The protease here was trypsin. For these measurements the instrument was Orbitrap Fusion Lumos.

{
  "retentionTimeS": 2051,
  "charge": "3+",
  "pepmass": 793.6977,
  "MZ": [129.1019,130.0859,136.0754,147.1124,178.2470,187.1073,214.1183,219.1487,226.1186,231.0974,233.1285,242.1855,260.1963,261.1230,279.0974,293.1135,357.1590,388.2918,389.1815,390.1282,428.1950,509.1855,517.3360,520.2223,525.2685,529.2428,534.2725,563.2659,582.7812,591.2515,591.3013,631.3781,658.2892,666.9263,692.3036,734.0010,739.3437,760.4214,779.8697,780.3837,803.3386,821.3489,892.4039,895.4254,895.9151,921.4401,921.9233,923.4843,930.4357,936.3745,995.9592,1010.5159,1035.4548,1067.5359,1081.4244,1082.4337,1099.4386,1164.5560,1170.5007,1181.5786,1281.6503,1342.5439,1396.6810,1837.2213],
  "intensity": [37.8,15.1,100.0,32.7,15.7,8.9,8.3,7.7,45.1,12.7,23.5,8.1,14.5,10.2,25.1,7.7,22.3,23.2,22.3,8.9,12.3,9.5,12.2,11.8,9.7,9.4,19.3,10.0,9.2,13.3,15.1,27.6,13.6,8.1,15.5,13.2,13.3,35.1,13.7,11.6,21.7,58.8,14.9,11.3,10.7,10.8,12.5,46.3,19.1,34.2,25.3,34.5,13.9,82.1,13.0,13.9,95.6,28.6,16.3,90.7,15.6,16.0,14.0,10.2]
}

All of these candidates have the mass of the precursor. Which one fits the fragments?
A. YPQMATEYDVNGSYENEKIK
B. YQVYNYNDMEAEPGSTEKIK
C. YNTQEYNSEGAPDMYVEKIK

Candidate A: YPQMATEYDVNGSYENEKIK. Matched b and y ions stand at 20 for A, 4 for B and 4 for C.

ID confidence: 0.85
Runners-up: PYQMATEYDVNGSYENEKIK 0.10
Ion assignments (top candidate): 129.1019 is y1-H2O, 130.0859 is y1-NH3, 136.0754 is immonium Y, 147.1124 is y1, 214.1183 is int(VN), 226.1186 is int(PQ), 231.0974 is int(TE), 233.1285 is a2, 242.1855 is y2-H2O, 260.1963 is y2, 261.1230 is b2, 279.0974 is int(YD), 293.1135 is int(EY), 357.1590 is int(PQM), 388.2918 is y3, 389.1815 is b3, 428.1950 is int(PQMA), 509.1855 is int(TEYD), 517.3360 is y4, 520.2223 is b4, 525.2685 is y9-H2O++, 529.2428 is int(PQMAT), 534.2725 is y9++, 582.7812 is y10-NH3++, 631.3781 is y5, 658.2892 is int(PQMATE), 692.3036 is b6, 739.3437 is y19+++, 760.4214 is y6, 779.8697 is y13++, 803.3386 is b7-H2O, 821.3489 is b7, 921.4401 is y16-H2O++, 921.9233 is y16-NH3++, 923.4843 is y7, 930.4357 is y16++, 995.9592 is y17++, 1010.5159 is y8, 1067.5359 is y9, 1081.4244 is b9-H2O, 1082.4337 is b9-H2O M+1, 1099.4386 is b9, 1164.5560 is y10-NH3, 1181.5786 is y10